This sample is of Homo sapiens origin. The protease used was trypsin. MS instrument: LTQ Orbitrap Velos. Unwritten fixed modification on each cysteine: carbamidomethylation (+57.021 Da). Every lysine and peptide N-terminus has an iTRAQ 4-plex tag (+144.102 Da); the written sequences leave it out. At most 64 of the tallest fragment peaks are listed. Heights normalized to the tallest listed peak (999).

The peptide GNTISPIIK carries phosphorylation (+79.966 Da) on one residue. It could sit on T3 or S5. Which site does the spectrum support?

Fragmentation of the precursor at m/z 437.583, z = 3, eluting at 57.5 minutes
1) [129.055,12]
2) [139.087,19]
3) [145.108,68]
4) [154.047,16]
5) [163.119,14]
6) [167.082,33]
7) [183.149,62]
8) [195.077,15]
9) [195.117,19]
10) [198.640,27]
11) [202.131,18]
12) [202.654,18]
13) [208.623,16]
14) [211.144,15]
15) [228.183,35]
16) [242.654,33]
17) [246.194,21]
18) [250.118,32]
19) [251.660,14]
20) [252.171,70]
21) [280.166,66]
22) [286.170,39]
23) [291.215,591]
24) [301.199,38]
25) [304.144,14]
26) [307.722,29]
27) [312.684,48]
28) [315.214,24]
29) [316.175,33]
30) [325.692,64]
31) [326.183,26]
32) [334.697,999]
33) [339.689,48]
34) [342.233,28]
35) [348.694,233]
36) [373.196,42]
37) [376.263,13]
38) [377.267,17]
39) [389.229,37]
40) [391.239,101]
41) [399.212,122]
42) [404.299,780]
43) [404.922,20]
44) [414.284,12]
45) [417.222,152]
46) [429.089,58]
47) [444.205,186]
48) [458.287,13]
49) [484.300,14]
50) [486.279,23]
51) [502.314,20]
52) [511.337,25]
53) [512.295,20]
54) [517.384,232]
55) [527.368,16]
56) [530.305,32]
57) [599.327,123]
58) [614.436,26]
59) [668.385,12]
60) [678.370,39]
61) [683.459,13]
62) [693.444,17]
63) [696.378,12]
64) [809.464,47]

Localized to S5: GNTIS[+79.9663]PIIK. The signal assigned to b3 at 417.222 and b4 at 530.305 is compatible with S5 and not with T3.

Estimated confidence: 0.99
Annotation: 291.215 = y1, 404.299 = y2, 202.654 = y2 2+, 517.384 = y3, 614.436 = y4, 307.722 = y4 2+, 202.131 = b1, 316.175 = b2, 417.222 = b3, 530.305 = b4, 683.459 = y5-H3PO4, 342.233 = y5-H3PO4 2+, 399.212 = b3-H2O, 512.295 = b4-H2O, 599.327 = b5-H3PO4, 696.378 = b6-H3PO4, 809.464 = b7-H3PO4, 389.229 = a3, 502.314 = a4, 404.922 = prec-H3PO4 3+, 183.149 = int PI-CO, 211.144 = int PI, 145.108 = whole tag